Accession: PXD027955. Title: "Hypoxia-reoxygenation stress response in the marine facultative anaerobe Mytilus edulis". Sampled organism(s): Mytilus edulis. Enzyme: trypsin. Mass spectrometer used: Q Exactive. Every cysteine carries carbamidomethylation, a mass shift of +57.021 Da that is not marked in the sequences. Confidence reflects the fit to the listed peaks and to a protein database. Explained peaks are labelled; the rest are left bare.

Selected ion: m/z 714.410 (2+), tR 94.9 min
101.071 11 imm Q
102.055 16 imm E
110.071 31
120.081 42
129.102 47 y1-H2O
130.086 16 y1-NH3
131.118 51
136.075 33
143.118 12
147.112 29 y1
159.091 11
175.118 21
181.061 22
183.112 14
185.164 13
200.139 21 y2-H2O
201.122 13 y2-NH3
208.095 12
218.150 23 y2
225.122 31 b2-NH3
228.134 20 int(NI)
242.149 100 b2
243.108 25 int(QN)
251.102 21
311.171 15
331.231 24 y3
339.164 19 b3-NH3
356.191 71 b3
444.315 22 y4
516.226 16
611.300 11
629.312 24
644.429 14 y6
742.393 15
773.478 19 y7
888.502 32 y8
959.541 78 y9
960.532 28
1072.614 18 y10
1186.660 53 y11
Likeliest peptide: IQNIADESLLLAK [0.99]
Theoretical neutral mass: 1426.8031 Da
Intensity explained: 64%
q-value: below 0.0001
Residues whose order the peaks leave open: I1-Q2, S8-L9